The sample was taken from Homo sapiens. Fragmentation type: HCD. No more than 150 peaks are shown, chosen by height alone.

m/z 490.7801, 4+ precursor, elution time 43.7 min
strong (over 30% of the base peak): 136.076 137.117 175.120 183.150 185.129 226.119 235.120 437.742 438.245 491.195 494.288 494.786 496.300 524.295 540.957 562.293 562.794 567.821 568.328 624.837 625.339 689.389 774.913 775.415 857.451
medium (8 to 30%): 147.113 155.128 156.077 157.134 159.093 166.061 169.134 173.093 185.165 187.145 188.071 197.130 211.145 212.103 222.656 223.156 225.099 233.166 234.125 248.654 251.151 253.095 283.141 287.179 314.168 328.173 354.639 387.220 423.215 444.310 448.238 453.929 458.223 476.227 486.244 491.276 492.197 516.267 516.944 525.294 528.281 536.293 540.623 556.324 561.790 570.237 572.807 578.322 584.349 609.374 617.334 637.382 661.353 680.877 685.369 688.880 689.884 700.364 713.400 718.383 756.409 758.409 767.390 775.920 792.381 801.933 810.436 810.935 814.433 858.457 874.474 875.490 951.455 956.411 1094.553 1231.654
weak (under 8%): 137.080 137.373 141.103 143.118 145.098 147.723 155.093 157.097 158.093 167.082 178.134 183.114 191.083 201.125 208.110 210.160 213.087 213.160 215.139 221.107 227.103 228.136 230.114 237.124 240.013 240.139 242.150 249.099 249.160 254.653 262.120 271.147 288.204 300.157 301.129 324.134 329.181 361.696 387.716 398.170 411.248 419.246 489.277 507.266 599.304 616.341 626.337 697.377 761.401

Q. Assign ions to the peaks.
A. 175.120 y1, 444.310 y3, 222.656 y3++, 287.179 y4++, 387.220 y6++, 874.474 y7, 437.742 y7++, 494.288 y8++, 567.821 y9++, 624.837 y10++, 688.880 y11++, 774.913 y13++, 516.944 y13+++, 810.436 y14++, 540.623 y14+++, 578.322 y15+++, 584.349 b6, 158.093 y1-NH3, 556.324 y4-NH3, 685.369 y5-NH3, 756.409 y6-NH3, 857.451 y7-NH3, 1231.654 y10-NH3, 801.933 y14-NH3++, 210.160 b2-H2O, 211.145 b2-NH3, 242.150 internal LAG, 528.281 internal EELR, 438.245 y7++ isotope, 494.786 y8++ isotope, 625.339 y10++ isotope, 775.415 y13++ isotope, 775.920 y13++ 2nd isotope, 810.935 y14++ isotope, 858.457 y7-NH3 isotope

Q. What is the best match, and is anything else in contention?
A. KVLAGDKNFITAEELRR (prob. 99%)

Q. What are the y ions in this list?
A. y1, y3, y4, y6, y7, y8, y9, y10, y11, y13, y14 and y15.